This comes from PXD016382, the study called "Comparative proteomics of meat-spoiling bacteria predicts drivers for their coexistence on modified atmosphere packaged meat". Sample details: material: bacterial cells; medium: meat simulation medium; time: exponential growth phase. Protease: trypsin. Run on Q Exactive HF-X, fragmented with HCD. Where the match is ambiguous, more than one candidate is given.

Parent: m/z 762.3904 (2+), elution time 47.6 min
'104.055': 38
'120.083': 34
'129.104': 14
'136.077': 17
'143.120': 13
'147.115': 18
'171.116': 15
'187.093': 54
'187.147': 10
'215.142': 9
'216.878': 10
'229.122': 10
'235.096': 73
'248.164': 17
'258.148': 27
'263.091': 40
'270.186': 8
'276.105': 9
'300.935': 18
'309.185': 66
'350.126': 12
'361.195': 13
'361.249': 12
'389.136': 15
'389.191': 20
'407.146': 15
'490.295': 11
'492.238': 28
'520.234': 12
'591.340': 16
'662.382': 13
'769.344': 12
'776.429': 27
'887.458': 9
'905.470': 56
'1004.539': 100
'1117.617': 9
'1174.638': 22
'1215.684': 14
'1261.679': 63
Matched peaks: y1 (147.115), y2 (248.164), y3 (361.249), y4 (490.295), y5 (591.340), y6 (662.382), y7 (776.429), y8 (905.470), y9 (1004.539), y10 (1117.617), y11 (1174.638), y12 (1261.679), b2 (263.091), b3 (350.126), b4 (407.146), b5 (520.234), y1-H2O (129.104), y8-H2O (887.458), b4-H2O (389.136), a2 (235.096), a5 (492.238), GI-CO internal (143.120), GI internal (171.116), IT-CO internal (187.147), IT internal (215.142), VE internal (229.122), SGI internal (258.148), GIV internal (270.186), MSG internal (276.105), MSGI internal (389.191), M immonium (104.055)
Candidate: MMSGIVENATEITK (confidence 0.99)
Elemental formula: C63H110N16O23S2; Calculated mass: 1522.7371 Da; Share of listed intensity explained: 76%; Measured neutral mass: 1522.766 Da; Specificity: one end was not made by the enzyme; Residues whose order the peaks leave open: none